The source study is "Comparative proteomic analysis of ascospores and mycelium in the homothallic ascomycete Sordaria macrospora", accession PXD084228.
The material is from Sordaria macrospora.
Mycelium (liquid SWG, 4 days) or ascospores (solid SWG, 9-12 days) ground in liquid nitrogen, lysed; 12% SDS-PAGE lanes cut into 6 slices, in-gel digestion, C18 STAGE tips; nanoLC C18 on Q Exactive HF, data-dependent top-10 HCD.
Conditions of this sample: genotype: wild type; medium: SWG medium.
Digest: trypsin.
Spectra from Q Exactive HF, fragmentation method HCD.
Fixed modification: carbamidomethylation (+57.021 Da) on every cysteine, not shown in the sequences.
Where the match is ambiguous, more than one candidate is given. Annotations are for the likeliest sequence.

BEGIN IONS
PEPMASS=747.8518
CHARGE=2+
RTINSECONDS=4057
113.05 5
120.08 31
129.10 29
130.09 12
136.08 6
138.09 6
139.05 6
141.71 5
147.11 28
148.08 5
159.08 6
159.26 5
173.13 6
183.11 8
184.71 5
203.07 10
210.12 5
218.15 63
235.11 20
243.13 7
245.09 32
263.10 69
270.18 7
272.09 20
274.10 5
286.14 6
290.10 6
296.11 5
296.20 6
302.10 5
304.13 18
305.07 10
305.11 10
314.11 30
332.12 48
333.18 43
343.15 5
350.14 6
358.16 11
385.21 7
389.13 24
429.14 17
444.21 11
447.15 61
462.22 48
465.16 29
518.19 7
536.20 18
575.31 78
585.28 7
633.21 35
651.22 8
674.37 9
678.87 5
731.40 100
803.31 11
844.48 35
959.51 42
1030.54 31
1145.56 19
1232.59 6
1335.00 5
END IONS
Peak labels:
147.11 → y1 +K
218.15 → y2 +A
333.18 → y3 +D
462.22 → y4 +E
575.31 → y5 +I
674.37 → y6 +V
731.40 → y7 +G
844.48 → y8 +L
959.51 → y9 +D
1030.54 → y10 +A
1145.56 → y11 +D
1232.59 → y12 +S
263.10 → b2 +[Formyl]-FS
350.14 → b3 +S
465.16 → b4 +D
536.20 → b5 +A
651.22 → b6 +D
129.10 → y1-H2O
130.09 → y1-NH3
444.21 → y4-H2O
245.09 → b2-H2O
332.12 → b3-H2O
447.15 → b4-H2O
518.19 → b5-H2O
633.21 → b6-H2O
803.31 → b8-H2O
148.08 → a1
235.11 → a2
203.07 → int(SD)
243.13 → int(IE)
270.18 → int(LGV)
272.09 → int(SSD-H2O)
274.10 → int(SDA)
286.14 → int(DLG)
290.10 → int(SSD)
302.10 → int(DAD)
358.16 → int(IED)
385.21 → int(DLGV)
389.13 → int(SDAD)
120.08 → imm. F
Putative IDs:
- [Formyl]-FSSDADLGVIEDAK - 0.80
- FS[Formyl]SDADLGVIEDAK - 0.05
Protein match: Bet v1-like protein (SMACR_00808, A0A8S8ZYQ9); Organism: Sordaria macrospora; Neutral mass: 1493.689 Da